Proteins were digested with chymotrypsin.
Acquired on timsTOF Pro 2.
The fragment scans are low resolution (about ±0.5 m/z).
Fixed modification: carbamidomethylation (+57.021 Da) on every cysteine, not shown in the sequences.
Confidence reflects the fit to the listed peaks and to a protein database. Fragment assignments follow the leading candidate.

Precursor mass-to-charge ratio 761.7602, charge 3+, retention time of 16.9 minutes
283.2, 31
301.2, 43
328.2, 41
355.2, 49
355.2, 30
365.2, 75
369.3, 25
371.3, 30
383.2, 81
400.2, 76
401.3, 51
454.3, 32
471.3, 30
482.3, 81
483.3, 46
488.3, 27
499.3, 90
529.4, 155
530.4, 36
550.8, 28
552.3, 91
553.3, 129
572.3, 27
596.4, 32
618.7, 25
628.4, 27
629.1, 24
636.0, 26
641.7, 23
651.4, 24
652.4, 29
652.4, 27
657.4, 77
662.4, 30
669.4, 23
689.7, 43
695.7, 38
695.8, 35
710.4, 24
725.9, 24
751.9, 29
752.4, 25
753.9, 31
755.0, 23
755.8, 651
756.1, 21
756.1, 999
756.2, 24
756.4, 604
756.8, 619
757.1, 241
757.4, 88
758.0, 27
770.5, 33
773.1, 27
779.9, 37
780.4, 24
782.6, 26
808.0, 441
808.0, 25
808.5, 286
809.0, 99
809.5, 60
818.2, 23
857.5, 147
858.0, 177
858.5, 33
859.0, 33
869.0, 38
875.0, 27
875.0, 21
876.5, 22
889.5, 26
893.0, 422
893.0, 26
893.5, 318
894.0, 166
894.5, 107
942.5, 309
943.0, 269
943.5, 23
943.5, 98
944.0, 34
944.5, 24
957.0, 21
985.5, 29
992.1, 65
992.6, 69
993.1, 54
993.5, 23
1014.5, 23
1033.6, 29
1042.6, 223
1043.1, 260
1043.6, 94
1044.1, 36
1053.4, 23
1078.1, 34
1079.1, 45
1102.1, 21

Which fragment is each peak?
529.4 = y5 | 657.4 = y6 | 808.0 = y17²⁺ | 857.5 = y18²⁺ | 893.0 = y19²⁺ | 942.5 = y20²⁺ | 1043.1 = y22²⁺ | 301.2 = b3 | 400.2 = b4 | 499.3 = b5 | 669.4 = b7 | 383.2 = b4-NH3 | 482.3 = b5-NH3 | 552.3 = b6-H2O | 553.3 = b6-NH3 | 756.1 = precursor-H2O³⁺ | 530.4 = y5 M+1

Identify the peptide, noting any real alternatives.
QATVVAVGSGSKGKGGEIQPVSVK
Match probability: 99%

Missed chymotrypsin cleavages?
Missed sites: 0.

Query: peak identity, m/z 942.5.
m/z 942.5 represents y20²⁺, namely the last 20 residues (VAVGSGSKGKGGEIQPVSVK), charge 2+.